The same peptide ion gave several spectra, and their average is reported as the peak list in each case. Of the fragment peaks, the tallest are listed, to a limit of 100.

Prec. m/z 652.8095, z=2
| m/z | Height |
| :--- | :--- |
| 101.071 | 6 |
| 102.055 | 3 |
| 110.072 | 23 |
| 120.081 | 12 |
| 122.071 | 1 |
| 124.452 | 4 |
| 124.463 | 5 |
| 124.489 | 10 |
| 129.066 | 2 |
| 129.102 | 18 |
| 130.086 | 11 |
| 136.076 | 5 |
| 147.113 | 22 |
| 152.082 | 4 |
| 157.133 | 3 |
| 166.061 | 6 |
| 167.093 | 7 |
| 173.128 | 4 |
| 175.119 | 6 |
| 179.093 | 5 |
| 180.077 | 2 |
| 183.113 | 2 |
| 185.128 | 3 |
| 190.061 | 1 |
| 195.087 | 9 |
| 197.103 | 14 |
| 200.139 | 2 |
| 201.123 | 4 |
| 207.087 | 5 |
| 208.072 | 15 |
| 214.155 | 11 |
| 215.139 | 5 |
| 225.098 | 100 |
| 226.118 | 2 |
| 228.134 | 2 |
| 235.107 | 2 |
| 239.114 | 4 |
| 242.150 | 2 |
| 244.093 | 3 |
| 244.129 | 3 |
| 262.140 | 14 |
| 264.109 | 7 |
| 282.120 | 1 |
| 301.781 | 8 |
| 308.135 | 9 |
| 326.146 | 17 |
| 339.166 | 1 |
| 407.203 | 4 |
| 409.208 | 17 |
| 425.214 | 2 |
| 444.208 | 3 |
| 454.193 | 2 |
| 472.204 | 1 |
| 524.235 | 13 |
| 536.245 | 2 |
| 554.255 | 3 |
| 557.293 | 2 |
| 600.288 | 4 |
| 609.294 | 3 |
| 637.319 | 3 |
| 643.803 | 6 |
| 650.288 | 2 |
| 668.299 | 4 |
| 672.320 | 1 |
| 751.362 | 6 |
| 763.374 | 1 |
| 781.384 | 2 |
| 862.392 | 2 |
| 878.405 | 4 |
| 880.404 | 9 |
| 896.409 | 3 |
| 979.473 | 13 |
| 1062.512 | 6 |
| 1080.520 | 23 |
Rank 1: SHTVENIDFDK, near certain
PTMs: none
Chemical formula: C56H85N15O21
Calculated mass: 1303.6044 Da
Order taken from the database: none
Explained peaks:
* 102.055 = immonium E
* 110.072 = immonium H
* 120.081 = immonium F
* 129.102 = y1-H2O
* 130.086 = y1-NH3
* 147.113 = y1
* 173.128 = internal TV-CO
* 183.113 = internal TV-H2O
* 197.103 = a2
* 200.139 = internal NI-CO
* 201.123 = internal TV
* 207.087 = b2-H2O
* 225.098 = b2
* 228.134 = internal NI
* 239.114 = internal HT
* 244.093 = internal EN
* 244.129 = y2-H2O
* 262.140 = y2
* 308.135 = b3-H2O
* 326.146 = b3
* 407.203 = b4-H2O
* 409.208 = y3
* 425.214 = b4
* 444.208 = internal TVEN
* 472.204 = internal ENID
* 524.235 = y4
* 536.245 = b5-H2O
* 554.255 = b5
* 600.288 = y10-H2O++
* 609.294 = y10++
* 637.319 = y5
* 643.803 = precursor-H2O++
* 650.288 = b6-H2O
* 668.299 = b6
* 751.362 = y6
* 763.374 = b7-H2O
* 781.384 = b7
* 862.392 = y7-H2O
* 878.405 = b8-H2O
* 880.404 = y7
* 896.409 = b8
* 979.473 = y8
* 1062.512 = y9-H2O
* 1080.520 = y9

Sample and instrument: Origin (species): Escherichia coli. The experiment used HCD for fragmentation.